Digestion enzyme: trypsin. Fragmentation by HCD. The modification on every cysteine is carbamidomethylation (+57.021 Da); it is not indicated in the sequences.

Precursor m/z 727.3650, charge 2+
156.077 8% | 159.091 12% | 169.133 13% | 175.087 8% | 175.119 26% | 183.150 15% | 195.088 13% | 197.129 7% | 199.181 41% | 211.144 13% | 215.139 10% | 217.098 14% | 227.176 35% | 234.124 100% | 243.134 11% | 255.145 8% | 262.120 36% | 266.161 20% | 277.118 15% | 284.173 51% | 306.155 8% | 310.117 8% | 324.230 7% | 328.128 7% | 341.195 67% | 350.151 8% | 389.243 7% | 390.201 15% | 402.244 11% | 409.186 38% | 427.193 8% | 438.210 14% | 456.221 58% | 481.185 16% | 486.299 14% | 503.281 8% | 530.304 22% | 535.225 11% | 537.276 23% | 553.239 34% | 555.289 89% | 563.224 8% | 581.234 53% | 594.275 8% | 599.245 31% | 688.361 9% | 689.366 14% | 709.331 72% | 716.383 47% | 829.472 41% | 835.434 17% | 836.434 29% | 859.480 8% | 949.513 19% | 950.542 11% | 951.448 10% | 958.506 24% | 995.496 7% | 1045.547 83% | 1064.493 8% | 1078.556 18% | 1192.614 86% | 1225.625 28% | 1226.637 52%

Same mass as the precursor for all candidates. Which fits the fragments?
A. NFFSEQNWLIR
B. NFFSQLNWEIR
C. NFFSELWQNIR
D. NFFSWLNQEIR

It is C, NFFSELWQNIR.

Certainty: almost certain, 99%
Marked peaks: a2 234.124, y9 1192.614, y8 1045.547, y5 716.383, y6 829.472, b3 409.186, b2 262.120, y1 175.119, y7 958.506, y4 530.304, immonium W 159.091, y3 402.244